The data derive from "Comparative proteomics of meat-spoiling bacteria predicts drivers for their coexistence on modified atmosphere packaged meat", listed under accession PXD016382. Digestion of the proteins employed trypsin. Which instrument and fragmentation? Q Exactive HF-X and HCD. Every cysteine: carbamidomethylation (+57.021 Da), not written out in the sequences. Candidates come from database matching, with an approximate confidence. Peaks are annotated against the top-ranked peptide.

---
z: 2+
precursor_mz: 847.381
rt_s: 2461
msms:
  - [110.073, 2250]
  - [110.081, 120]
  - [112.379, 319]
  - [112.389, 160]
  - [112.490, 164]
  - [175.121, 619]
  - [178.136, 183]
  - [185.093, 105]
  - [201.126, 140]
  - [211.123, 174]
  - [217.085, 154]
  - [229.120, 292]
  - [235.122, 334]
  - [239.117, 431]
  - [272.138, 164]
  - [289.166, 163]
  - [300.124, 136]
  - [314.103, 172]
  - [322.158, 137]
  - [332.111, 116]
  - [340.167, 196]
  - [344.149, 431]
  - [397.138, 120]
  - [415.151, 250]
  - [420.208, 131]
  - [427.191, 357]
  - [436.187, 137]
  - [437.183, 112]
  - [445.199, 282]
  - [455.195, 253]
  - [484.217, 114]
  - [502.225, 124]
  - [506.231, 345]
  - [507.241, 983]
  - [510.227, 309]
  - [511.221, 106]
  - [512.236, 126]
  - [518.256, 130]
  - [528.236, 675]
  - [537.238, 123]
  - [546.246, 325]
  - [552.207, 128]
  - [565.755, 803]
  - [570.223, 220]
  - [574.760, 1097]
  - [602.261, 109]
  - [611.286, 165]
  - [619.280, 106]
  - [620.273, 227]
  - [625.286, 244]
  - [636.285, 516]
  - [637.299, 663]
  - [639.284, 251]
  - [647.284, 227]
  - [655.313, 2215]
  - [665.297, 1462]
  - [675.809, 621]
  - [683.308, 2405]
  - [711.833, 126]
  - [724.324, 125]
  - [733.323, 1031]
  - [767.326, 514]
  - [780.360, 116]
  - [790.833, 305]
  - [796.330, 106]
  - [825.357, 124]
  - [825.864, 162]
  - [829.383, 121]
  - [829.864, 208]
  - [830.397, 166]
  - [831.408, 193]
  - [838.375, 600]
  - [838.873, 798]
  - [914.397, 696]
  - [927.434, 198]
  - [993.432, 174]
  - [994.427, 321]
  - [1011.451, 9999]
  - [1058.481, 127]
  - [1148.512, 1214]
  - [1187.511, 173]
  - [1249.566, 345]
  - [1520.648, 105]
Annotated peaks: 175.121 = y1, 289.166 = y2, 420.208 = y3, 507.241 = y4, 636.285 = y5, 767.326 = y6, 914.397 = y7, 1011.451 = y8, 506.231 = y8++, 1148.512 = y9, 574.760 = y9++, 1249.566 = y10, 625.286 = y10++, 675.809 = y11++, 733.323 = y12++, 790.833 = y13++, 229.120 = b2, 344.149 = b3, 445.199 = b4, 546.246 = b5, 683.308 = b6, 780.360 = b7, 927.434 = b8, 1058.481 = b9, 1187.511 = b10, 272.138 = y2-NH3, 993.432 = y8-H2O, 994.427 = y8-NH3, 565.755 = y9-H2O++, 724.324 = y12-H2O++, 427.191 = b4-H2O, 528.236 = b5-H2O, 665.297 = b6-H2O, 201.126 = a2, 518.256 = a5, 655.313 = a6, 838.375 = p-H2O++, 838.873 = p-NH3++, 211.123 = TH-CO internal, 217.085 = DT internal, 235.122 = HP internal, 239.117 = TH internal, 314.103 = DDT-H2O internal, 322.158 = TTH-H2O internal, 332.111 = DDT internal, 340.167 = TTH internal, 455.195 = DTTH internal, 110.073 = imm(H)
Interpretation: LDDTTHPFMESMNR [confident, 99%]
Mods: none
Formula: C70H108N20O25S2
Calculated mass: 1692.7236 Da
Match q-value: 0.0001
Protein: Metal-dependent carboxypeptidase (RAK27_17710, A0AAW9K7C6)
Organism: Carnobacterium maltaromaticum